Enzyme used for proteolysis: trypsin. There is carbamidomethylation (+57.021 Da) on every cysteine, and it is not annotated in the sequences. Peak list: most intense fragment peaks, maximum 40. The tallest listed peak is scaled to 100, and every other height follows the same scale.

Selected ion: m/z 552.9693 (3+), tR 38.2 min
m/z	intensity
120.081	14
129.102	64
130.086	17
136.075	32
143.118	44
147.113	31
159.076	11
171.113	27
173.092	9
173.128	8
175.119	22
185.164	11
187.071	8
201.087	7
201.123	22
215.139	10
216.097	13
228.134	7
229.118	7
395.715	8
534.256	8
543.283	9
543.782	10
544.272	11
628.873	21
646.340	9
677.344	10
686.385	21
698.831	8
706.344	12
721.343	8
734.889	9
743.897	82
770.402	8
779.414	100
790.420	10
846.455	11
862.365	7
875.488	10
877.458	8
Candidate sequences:
  VADDIQARKDEIGVK (prob. 45%)
  VADDIQARKDELGVK (prob. 45%)
Mass alone cannot separate the I and L versions.
Neutral mass: 1655.886 Da
Assigned peaks for the leading candidate:
147.113  y1
628.873  y11++
686.385  y12++
743.897  y13++
779.414  y14++
171.113  b2
129.102  y1-H2O
130.086  y1-NH3
734.889  y13-H2O++
770.402  y14-H2O++
143.118  a2
159.076  internal AD-CO
187.071  internal AD
201.123  internal DI-CO
229.118  internal DI